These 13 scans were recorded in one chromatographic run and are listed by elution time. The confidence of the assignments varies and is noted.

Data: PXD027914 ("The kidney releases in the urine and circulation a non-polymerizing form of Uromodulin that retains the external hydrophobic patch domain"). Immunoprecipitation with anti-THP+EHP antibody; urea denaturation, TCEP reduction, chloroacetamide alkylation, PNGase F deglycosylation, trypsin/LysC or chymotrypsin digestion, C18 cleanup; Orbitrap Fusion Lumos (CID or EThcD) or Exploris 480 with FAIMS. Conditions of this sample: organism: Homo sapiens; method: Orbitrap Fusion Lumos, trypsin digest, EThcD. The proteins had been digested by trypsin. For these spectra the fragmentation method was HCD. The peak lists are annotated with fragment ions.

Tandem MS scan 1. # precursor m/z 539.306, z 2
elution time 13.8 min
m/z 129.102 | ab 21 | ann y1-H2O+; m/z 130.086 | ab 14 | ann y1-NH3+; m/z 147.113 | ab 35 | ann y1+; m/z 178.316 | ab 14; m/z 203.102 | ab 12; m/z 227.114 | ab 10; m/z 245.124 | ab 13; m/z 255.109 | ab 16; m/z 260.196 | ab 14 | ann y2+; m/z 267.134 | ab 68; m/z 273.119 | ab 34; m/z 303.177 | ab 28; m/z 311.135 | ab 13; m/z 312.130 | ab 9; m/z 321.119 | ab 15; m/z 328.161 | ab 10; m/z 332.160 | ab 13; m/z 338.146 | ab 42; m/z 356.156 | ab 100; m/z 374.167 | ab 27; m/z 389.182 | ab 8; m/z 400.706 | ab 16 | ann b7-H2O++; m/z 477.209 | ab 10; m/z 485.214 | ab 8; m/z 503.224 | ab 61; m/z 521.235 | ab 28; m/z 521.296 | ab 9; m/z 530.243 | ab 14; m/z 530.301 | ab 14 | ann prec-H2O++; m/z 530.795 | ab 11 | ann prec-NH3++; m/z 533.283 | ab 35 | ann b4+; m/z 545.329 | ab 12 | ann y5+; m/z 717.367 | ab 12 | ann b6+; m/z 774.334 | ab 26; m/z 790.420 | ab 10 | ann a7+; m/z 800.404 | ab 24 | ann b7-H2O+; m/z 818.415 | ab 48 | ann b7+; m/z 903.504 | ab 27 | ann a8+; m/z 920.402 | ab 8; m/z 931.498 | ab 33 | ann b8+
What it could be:
  RTFQPSTIK	confident
Monoisotopic mass: 1076.5978 Da
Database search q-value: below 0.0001
Precursor neutral mass: 1076.597 Da
Residues whose order the peaks leave open: R1-Q4, P5-S6

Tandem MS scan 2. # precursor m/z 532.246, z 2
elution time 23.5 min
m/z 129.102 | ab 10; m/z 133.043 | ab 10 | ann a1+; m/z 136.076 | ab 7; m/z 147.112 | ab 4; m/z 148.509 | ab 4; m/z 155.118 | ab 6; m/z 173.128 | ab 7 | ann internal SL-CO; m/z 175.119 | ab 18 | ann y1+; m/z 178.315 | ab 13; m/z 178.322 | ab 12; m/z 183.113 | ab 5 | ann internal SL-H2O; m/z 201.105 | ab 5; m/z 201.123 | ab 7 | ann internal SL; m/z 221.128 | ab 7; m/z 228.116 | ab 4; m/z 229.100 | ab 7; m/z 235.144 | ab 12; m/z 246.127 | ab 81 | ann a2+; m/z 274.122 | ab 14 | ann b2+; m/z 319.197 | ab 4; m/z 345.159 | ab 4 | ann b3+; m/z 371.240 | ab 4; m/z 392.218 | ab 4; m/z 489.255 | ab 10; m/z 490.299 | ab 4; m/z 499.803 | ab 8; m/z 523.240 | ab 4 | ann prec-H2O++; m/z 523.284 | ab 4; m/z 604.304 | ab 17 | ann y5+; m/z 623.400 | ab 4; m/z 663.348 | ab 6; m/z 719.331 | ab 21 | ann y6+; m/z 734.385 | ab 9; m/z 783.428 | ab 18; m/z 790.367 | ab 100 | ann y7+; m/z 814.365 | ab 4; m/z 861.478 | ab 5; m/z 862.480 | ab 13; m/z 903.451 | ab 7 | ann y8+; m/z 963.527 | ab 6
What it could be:
  C(cam)IADNSLDR	confident
Monoisotopic mass: 1062.4764 Da
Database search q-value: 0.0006
Precursor neutral mass: 1062.477 Da
Residues whose order the peaks leave open: N5-D8

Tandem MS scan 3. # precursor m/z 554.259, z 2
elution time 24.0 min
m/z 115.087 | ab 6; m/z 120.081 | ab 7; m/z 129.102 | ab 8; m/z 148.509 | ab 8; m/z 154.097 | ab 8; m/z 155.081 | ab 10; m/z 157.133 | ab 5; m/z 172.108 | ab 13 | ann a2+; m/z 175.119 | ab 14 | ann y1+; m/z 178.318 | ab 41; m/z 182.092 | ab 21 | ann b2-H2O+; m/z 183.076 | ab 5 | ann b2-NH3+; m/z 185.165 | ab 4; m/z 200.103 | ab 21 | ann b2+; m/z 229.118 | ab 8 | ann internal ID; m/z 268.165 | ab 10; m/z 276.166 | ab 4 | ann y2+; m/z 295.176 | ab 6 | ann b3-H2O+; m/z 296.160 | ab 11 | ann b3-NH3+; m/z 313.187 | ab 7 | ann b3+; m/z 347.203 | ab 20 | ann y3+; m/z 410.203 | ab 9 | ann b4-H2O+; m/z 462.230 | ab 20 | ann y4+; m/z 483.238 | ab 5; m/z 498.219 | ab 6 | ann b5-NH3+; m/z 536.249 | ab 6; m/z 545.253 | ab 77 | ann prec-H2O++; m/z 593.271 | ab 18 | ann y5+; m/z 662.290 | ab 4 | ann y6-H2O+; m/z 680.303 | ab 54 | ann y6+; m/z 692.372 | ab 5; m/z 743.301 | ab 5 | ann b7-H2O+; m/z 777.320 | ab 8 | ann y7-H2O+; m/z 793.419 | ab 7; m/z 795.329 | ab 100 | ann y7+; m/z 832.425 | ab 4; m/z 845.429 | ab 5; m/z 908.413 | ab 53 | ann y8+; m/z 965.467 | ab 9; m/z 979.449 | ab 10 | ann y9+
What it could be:
  QAIDSMDATR	confident
Monoisotopic mass: 1106.5026 Da
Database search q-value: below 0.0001
Precursor neutral mass: 1106.503 Da
Residues whose order the peaks leave open: none

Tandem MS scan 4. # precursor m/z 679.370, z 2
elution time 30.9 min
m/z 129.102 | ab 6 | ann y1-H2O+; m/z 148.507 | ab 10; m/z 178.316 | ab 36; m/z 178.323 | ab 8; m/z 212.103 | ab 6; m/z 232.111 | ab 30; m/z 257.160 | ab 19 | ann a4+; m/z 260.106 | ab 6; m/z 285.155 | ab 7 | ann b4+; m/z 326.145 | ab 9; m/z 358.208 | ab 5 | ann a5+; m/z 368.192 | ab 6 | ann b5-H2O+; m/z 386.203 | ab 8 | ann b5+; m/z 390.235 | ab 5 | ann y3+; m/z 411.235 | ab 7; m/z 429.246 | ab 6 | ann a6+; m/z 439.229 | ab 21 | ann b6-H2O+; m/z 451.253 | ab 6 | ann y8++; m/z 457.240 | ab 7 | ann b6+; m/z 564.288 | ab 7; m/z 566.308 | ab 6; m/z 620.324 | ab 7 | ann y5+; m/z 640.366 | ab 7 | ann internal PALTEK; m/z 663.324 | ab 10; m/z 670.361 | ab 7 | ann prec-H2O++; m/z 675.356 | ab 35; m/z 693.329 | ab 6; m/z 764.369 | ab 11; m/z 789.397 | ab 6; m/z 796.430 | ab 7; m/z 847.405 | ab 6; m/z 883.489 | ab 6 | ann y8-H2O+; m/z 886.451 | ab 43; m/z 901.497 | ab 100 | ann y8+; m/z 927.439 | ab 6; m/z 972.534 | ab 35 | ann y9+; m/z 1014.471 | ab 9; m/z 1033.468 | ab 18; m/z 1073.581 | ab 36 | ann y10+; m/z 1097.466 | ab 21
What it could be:
  GGGLTAPALTEKDK	probable
Monoisotopic mass: 1356.7249 Da
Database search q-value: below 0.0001
Precursor neutral mass: 1356.725 Da
Residues whose order the peaks leave open: G1-L4, P7-L9, T10-E11, K12-K14

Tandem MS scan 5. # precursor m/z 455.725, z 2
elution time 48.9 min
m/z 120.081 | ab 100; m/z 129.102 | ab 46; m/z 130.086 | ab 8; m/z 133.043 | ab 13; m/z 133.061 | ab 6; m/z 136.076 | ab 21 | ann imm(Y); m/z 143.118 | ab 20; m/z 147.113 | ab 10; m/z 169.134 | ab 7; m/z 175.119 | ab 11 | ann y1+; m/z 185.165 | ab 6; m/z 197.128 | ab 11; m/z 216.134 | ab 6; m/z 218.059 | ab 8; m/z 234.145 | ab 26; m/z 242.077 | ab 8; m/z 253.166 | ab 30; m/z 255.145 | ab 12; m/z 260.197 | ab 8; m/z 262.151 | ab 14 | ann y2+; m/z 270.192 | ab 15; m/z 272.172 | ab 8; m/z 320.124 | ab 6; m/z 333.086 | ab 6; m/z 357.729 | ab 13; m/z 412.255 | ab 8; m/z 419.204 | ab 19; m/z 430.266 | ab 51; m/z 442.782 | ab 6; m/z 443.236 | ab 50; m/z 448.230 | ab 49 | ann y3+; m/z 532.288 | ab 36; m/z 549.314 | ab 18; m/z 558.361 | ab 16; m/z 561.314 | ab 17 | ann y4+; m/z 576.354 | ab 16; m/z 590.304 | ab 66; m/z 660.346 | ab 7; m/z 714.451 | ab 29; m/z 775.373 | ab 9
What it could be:
  EGYIWSR	possible
  EGYLWSR	possible
The I/L forms fit the peaks equally well.
Precursor neutral mass: 909.435 Da
Likely also present: IRFDQDC(cam)GIGVKPVSK (4+), giving 147.113 (y1+), 234.145 (y2+), 270.192 (b2+), 430.266 (y4+), 532.288 (b4+), 558.361 (y5+), 660.346 (b5+), 714.451 (y7+), 775.373 (b6+)

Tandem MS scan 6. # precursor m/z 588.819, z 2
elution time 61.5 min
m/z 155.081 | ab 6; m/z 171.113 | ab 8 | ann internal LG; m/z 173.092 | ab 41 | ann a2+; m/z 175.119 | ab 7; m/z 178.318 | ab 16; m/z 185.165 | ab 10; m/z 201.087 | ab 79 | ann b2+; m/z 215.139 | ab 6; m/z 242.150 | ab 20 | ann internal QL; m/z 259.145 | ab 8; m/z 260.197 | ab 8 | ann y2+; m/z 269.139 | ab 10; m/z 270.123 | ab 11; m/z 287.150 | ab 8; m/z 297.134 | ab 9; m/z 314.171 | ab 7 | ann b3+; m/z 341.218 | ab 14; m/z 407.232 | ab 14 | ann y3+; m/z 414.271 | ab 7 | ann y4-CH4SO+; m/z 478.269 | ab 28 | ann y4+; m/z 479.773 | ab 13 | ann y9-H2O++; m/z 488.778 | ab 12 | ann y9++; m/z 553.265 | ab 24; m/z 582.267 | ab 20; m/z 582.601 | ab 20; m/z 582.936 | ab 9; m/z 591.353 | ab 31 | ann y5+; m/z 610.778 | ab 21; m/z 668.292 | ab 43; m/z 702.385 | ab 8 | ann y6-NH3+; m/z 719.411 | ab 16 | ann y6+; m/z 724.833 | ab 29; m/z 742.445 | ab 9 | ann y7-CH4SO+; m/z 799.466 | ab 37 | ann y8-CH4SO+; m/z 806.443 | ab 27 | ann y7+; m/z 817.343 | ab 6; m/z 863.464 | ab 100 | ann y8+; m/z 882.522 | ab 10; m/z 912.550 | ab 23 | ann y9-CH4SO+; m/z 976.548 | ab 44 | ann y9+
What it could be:
  AELGSQLAM(ox)LK	confident
Monoisotopic mass: 1175.6220 Da
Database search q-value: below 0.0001
Precursor neutral mass: 1175.623 Da
Residues whose order the peaks leave open: A1-E2, L10-K11

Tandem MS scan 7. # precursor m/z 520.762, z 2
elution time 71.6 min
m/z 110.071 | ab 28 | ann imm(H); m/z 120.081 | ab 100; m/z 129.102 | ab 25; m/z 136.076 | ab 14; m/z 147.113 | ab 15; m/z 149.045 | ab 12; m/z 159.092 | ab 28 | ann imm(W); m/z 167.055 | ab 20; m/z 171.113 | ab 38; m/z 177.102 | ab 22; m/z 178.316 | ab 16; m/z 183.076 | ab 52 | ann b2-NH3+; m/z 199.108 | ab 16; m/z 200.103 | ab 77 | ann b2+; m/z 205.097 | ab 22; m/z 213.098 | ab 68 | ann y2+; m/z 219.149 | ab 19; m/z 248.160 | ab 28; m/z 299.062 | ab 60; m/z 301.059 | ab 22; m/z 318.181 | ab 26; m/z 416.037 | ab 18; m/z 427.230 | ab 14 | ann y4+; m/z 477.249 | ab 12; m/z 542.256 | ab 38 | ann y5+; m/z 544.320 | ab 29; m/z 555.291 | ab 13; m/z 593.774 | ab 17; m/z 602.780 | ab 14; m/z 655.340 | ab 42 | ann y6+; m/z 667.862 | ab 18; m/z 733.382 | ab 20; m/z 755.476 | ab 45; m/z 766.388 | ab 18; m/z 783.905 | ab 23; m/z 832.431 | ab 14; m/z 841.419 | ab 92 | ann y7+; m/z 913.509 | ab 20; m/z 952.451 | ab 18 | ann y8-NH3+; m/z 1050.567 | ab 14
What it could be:
  AQWLDTLHG	confident
Monoisotopic mass: 1039.5087 Da
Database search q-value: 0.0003
Precursor neutral mass: 1039.509 Da
Residues whose order the peaks leave open: A1-Q2, T6-L7, H8-G9

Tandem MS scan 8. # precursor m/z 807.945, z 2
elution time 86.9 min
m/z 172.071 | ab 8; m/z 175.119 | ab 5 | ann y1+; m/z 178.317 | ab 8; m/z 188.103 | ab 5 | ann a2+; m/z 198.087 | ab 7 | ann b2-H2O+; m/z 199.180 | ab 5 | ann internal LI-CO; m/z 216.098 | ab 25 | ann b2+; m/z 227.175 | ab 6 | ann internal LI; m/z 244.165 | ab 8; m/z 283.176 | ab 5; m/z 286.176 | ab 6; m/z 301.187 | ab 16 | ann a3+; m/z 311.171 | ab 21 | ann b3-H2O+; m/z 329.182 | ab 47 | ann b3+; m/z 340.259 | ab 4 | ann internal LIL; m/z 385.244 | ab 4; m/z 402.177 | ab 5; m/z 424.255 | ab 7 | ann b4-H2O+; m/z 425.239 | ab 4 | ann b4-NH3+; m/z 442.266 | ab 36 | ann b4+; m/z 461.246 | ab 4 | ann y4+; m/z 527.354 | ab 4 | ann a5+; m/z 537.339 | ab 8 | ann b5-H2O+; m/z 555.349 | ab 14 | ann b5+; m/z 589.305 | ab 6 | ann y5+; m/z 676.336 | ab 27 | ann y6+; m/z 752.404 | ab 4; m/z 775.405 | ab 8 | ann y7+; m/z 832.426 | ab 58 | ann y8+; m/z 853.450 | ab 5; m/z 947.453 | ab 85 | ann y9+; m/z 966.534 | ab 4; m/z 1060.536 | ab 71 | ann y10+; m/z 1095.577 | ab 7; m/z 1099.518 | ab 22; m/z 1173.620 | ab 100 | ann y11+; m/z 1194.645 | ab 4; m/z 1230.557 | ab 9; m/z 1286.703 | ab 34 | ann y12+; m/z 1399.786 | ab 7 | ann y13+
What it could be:
  NTLILIDGVSQNATR	confident
Monoisotopic mass: 1613.8737 Da
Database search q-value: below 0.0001
Precursor neutral mass: 1613.875 Da
Residues whose order the peaks leave open: N1-T2, N12-T14
Likely also present: TALVMPIC(cam)NEDVPR (2+), giving 286.176 (b3+), 385.244 (b4+), 1099.518 (y9+), 1230.557 (y10+)

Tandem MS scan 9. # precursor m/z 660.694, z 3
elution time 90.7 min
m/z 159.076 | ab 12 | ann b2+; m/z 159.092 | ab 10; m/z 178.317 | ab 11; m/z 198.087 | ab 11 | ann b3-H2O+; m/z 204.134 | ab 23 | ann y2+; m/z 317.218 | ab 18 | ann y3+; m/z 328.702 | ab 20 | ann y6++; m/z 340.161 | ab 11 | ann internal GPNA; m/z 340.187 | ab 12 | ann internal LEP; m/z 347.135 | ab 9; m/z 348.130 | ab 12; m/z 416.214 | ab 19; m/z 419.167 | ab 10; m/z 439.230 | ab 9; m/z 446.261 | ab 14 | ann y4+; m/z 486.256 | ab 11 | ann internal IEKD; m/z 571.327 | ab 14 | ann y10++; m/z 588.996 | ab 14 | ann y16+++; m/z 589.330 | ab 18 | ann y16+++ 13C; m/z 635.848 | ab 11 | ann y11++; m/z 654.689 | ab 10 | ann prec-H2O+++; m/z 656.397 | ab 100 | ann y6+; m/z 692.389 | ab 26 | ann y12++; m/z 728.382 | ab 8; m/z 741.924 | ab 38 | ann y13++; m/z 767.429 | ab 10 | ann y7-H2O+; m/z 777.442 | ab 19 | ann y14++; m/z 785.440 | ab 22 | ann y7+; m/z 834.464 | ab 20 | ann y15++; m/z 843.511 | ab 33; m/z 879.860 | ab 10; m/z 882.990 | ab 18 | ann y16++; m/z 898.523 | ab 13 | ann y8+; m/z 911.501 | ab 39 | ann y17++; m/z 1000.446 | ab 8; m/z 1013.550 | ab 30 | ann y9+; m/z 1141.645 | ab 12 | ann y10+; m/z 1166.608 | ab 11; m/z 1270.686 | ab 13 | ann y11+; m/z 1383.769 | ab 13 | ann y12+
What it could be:
  GTGPNAVIEKDLEPIEIGK	confident
Monoisotopic mass: 1979.0575 Da
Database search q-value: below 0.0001
Precursor neutral mass: 1979.060 Da
Residues whose order the peaks leave open: G1-T2, P14-I15, G18-K19

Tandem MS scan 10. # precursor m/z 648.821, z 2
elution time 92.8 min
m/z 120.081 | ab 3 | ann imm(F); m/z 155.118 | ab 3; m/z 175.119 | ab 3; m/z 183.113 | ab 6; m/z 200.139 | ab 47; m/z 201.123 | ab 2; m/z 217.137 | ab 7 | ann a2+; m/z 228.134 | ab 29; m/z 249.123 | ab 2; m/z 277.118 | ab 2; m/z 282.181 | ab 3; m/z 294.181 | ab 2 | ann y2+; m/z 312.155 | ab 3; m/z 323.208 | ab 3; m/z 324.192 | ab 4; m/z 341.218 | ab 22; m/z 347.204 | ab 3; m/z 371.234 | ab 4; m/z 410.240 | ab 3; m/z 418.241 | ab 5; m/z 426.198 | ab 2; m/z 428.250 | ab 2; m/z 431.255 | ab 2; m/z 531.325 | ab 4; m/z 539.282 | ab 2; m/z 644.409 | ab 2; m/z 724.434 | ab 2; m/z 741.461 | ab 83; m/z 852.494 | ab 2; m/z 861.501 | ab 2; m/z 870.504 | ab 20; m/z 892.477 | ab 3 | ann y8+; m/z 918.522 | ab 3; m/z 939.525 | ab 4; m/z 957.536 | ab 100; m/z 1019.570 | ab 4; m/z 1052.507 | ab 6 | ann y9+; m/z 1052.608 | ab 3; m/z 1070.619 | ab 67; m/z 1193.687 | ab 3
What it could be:
  MLC(cam)DEGALIFK	likely
  MLC(cam)DEGALLFK	unlikely
The I/L forms fit the peaks equally well.
Precursor neutral mass: 1295.627 Da
Likely also present: NLLSEPLLATAR (2+), giving 175.119 (y1+), 228.134 (b2+), 341.218 (b3+), 347.204 (y3+), 418.241 (y4+), 428.250 (b4+), 531.325 (y5+), 644.409 (y6+), 741.461 (y7+), 870.504 (y8+), 957.536 (y9+), 1070.619 (y10+)

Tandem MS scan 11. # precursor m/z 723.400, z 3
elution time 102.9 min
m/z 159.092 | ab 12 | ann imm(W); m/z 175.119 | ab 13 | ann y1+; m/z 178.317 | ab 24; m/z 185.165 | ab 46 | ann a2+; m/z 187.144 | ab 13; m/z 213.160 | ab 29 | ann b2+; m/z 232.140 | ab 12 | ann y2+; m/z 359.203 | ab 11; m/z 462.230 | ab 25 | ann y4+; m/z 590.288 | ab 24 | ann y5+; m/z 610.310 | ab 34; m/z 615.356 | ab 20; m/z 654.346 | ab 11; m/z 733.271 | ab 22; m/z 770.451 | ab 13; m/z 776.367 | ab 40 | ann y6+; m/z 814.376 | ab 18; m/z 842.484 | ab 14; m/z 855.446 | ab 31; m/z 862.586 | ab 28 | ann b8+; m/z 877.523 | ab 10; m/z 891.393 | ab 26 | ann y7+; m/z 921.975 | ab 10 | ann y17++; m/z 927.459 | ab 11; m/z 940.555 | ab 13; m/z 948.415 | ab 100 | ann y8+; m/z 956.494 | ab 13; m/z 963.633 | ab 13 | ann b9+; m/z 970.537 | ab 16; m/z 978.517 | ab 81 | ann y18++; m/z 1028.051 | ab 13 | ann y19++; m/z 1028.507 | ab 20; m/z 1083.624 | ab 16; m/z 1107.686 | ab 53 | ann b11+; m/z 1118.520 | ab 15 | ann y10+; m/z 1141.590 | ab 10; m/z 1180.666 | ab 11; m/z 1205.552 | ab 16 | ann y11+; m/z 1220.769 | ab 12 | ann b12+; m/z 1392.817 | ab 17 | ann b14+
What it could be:
  IVLARPLVTSGLGDWQTEGR	confident
Monoisotopic mass: 2167.1750 Da
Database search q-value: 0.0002
Precursor neutral mass: 2167.178 Da
Residues whose order the peaks leave open: A4-V8, T17-E18
Likely also present: SHYC(cam)GQLNETLEGQEITLC(cam)GWVHR (4+), giving 654.346 (y5+), 733.271 (b6+), 814.376 (y6+), 927.459 (y7+), 1028.507 (y8+), 1141.590 (y9+)

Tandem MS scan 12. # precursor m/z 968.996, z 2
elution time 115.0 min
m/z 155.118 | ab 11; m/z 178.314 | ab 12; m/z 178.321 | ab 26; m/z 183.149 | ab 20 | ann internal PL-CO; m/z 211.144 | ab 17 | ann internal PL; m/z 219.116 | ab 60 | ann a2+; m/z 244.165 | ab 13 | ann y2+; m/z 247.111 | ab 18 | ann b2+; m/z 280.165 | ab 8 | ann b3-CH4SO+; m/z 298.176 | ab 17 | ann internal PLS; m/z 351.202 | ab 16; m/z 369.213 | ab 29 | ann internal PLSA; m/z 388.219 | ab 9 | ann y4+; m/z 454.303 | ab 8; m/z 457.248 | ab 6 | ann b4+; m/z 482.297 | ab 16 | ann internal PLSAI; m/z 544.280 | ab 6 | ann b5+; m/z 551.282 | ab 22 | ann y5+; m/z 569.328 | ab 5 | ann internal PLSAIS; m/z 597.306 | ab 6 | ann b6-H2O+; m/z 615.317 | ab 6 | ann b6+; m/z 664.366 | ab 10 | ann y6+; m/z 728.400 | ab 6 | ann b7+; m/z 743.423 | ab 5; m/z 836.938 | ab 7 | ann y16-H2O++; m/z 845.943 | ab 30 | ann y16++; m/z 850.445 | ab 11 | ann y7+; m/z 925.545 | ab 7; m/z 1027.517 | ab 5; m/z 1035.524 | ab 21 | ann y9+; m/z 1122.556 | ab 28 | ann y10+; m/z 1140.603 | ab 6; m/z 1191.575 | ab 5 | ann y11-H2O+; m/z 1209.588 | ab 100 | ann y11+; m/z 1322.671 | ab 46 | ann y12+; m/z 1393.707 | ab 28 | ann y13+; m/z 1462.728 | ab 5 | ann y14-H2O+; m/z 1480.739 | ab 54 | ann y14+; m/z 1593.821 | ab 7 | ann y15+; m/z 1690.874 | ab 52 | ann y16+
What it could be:
  M(ox)VPLSAISSGQWIYGSPK	confident
Monoisotopic mass: 1935.9764 Da
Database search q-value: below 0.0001
Precursor neutral mass: 1935.977 Da
Residues whose order the peaks leave open: M1-V2, G10-Q11, G15-S16, P17-K18

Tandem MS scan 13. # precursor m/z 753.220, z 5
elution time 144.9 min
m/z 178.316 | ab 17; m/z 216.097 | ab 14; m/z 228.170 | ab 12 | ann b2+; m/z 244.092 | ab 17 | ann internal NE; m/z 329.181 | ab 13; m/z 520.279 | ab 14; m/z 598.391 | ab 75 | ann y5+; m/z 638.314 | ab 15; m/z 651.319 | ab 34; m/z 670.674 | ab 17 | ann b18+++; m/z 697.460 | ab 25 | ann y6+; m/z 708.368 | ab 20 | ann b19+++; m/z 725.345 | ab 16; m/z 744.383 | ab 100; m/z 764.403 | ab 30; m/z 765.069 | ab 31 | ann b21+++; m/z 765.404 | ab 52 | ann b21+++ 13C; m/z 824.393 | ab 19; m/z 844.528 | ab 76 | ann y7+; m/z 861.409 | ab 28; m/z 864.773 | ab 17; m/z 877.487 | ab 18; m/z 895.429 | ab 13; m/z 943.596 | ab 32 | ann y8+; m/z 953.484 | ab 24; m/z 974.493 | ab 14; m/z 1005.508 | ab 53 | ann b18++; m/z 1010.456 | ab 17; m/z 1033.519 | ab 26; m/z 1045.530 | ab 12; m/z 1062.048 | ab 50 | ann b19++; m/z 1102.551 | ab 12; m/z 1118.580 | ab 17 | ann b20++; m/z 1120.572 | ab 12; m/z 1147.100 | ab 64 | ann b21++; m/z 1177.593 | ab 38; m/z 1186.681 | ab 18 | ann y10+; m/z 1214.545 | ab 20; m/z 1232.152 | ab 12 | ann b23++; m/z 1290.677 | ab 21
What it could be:
  VKPIYHSTYTGRPPDEPAILGVALNEVFVPILQK	probable
Monoisotopic mass: 3761.0556 Da
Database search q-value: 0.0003
Precursor neutral mass: 3761.064 Da
Residues whose order the peaks leave open: V1-K2, P3-A18, V22-A23, N25-E26, P30-K34
Likely also present: QSLGDQLIMMLEK (2+), giving 216.097 (b2+), 329.181 (b3+), 520.279 (y4+), 651.319 (y5+), 764.403 (y6+), 877.487 (y7+), 1120.572 (y9+), 1177.593 (y10+), 1290.677 (y11+)